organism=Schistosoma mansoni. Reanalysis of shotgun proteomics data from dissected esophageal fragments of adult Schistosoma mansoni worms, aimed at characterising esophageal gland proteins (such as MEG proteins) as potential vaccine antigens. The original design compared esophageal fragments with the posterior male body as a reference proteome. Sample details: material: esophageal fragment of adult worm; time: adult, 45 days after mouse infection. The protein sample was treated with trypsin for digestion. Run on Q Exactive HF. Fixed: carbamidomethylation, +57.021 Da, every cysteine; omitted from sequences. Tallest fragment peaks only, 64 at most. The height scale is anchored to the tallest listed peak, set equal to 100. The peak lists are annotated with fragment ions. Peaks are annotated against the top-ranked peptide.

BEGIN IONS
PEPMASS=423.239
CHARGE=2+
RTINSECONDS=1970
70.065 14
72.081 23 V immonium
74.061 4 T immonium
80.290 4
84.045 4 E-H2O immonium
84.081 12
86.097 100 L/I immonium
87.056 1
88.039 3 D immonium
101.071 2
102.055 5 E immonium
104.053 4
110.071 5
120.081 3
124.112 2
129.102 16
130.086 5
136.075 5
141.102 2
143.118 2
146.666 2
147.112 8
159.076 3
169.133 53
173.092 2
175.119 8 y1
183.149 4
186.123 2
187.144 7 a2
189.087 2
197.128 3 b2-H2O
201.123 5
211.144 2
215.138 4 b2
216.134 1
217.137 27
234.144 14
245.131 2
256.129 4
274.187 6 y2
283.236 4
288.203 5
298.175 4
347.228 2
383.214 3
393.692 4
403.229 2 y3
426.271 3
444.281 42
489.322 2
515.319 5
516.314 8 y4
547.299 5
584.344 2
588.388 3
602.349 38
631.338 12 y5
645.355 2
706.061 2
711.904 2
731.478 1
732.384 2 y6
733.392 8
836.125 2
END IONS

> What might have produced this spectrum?
LTDIEVR (secure)
Further peaks fit a co-eluting peptide: LMSAPLSK (2+, m/z 423.74): y1 (147.112) | y2 (234.144) | b2 (245.131) | y3 (347.228) | y4 (444.281) | y5 (515.319) | y6 (602.349) | y7 (733.392)